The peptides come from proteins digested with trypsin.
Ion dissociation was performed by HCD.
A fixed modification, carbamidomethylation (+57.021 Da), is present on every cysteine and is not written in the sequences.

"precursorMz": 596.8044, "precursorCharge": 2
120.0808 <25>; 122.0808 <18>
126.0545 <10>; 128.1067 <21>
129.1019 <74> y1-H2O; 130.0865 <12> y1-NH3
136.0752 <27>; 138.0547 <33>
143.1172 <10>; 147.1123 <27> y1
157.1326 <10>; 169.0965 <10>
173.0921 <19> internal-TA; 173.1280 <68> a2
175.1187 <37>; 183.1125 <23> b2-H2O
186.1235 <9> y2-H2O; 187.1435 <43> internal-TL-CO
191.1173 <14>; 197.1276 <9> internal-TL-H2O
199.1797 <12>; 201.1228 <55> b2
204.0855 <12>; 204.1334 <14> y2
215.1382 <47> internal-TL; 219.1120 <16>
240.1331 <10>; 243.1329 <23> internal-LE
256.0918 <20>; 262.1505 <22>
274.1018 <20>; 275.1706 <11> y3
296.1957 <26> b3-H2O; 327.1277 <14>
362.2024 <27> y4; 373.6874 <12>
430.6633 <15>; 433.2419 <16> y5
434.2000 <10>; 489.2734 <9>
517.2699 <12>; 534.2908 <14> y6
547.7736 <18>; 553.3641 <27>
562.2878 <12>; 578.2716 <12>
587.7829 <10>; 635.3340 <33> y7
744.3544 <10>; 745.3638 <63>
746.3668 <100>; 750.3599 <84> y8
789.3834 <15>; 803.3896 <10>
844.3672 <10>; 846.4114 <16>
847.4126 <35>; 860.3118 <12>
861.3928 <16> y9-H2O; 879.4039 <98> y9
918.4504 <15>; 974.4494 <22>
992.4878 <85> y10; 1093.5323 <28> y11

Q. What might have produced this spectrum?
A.
#1 VTLEDTTASAGK | firm

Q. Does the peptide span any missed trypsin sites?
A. No, none.

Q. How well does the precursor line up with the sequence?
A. Since the calculated m/z is 596.8064, the error works out to -3.4 ppm.